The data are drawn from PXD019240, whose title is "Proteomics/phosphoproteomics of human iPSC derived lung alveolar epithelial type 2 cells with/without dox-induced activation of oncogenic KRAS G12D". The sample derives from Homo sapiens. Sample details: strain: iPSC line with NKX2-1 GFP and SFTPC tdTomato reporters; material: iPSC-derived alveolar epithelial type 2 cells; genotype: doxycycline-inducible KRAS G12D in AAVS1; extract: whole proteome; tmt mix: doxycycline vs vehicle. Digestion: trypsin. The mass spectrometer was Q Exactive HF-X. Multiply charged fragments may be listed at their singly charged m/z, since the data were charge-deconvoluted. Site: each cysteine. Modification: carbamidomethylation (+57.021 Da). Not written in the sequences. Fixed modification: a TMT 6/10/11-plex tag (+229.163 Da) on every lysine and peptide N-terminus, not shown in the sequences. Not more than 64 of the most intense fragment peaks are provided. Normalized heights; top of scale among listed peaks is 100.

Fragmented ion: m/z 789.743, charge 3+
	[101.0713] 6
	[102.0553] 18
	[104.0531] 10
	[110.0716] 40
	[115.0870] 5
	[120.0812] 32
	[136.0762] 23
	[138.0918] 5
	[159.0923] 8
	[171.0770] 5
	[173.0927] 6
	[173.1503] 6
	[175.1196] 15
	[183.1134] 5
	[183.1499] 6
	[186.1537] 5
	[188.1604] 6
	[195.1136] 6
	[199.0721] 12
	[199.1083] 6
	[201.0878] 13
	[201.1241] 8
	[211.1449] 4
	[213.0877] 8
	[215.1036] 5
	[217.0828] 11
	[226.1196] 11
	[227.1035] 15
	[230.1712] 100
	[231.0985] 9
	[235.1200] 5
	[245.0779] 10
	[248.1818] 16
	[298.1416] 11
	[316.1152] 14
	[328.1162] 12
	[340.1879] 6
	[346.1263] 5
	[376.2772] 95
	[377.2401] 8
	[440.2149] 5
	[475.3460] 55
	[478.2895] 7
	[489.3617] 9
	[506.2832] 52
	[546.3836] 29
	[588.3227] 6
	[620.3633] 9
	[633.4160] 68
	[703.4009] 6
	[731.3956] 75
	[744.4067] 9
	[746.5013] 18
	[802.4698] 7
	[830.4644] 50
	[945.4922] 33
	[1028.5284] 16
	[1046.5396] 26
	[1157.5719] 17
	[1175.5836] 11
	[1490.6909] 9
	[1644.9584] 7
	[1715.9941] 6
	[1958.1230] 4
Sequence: FEPQVDTEAEDMISAVK - confident
From protein: Tyrosine-protein kinase BAZ1B (BAZ1B, Q9UIG0); Protein's organism: Homo sapiens; Order taken from the database: P3-Q4, A9-D11
Peak annotations: 230.1712 -> whole tag, 376.2772 -> y1, 731.3956 -> b4, 633.4160 -> y4, 475.3460 -> y2, 506.2832 -> b2, 830.4644 -> b5, 945.4922 -> b6, 120.0812 -> F immonium, 546.3836 -> y3, 1046.5396 -> b7, 746.5013 -> y5, 102.0553 -> E immonium, 1157.5719 -> b8-H2O, 1028.5284 -> b7-H2O, 227.1035 -> int. EP, 316.1152 -> int. AED, 201.0878 -> int. EA, 199.0721 -> int. DT-H2O, 328.1162 -> int. DTE-H2O, 1175.5836 -> b8, 217.0828 -> int. DT, 226.1196 -> int. PQ, 104.0531 -> M immonium, 245.0779 -> int. ED, 231.0985 -> int. TE, 1490.6909 -> b11, 213.0877 -> int. TE-H2O, 201.1241 -> int. IS, 377.2401 -> b1, 478.2895 -> a2, 802.4698 -> a5, 101.0713 -> Q immonium, 199.1083 -> int. EP-CO, 173.0927 -> int. EA-CO, 703.4009 -> a4, 346.1263 -> int. DTE, 440.2149 -> int. PQVD, 183.1134 -> int. IS-H2O, 215.1036 -> int. VD